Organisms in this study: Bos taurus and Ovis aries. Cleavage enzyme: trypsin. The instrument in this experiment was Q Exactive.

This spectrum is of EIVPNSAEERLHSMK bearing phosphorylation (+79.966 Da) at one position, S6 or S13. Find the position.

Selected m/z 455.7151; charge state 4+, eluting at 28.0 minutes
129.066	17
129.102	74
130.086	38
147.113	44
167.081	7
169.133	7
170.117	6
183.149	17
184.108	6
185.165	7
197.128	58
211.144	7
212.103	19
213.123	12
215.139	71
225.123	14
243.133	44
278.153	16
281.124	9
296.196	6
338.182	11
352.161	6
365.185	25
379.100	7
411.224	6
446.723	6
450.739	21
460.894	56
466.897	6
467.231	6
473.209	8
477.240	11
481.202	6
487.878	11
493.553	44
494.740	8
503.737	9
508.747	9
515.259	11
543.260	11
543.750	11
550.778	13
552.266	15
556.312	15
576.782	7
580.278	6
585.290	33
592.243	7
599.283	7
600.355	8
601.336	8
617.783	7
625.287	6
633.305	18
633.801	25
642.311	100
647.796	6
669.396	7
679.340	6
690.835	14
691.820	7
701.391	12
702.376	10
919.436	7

The signal assigned to y3 at 365.185, y7^2 at 450.739 and y9^2 at 550.778 is compatible with S6 and not with S13. With the modification at S6, the peptide reads EIVPNS[Phospho]AEERLHSMK.

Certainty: confident
Ion assignments: y1 at 147.11 | y2 at 278.15 | y3 at 365.19 | y7^2 at 450.74 | y8^2 at 515.26 | y9^2 at 550.78 | y12^3 at 493.55 | b2 at 243.13 | y1-H2O at 129.10 | y1-NH3 at 130.09 | y10-H3PO4^2 at 585.29 | y11-H3PO4^2 at 642.31 | y12-H3PO4^2 at 690.84 | b2-H2O at 225.12 | b12-H3PO4^2 at 679.34 | a2 at 215.14 | internal-VP-CO at 169.13 | internal-PN-CO at 184.11 | internal-VP at 197.13 | internal-PN at 212.10 | internal-LHS at 338.18 | internal-PNS[Phospho] at 379.10